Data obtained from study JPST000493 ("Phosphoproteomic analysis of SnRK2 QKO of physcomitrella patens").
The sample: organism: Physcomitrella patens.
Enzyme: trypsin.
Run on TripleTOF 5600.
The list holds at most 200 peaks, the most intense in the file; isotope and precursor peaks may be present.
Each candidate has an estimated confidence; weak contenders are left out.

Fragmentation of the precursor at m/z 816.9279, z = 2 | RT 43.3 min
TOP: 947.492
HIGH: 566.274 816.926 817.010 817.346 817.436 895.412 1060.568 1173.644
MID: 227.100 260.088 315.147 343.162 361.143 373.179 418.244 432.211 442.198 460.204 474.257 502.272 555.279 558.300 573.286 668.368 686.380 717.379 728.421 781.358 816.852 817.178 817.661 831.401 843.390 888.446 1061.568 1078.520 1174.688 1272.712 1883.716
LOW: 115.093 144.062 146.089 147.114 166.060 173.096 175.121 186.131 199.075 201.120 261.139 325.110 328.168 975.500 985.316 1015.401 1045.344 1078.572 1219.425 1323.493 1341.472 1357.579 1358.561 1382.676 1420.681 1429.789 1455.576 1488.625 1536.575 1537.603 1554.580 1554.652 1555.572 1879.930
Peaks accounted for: 147.114 = y1 | 947.492 = y9 | 1060.568 = y10 | 1173.644 = y11 | 1272.712 = y12 | 260.088 = b3 | 460.204 = b5 | 573.286 = b6 | 686.380 = b7 | 442.198 = b5-H2O | 555.279 = b6-H2O | 668.368 = b7-H2O | 432.211 = a5 | 816.926 = precursor++ | 1061.568 = y10 isotope
Rank 1: SGDTVLLPEYGGTPVK (high)
Modifications: none | Chemical formula: C73H117N17O25 | Calculated mass: 1631.8407 Da | Precursor error: +0.4 ppm | Share of listed intensity explained: 44% | Bonds covered: 6 of 15 | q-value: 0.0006 | Observed mass: 1631.841 Da | Residues the ladder does not order: S1-D3, P8-V15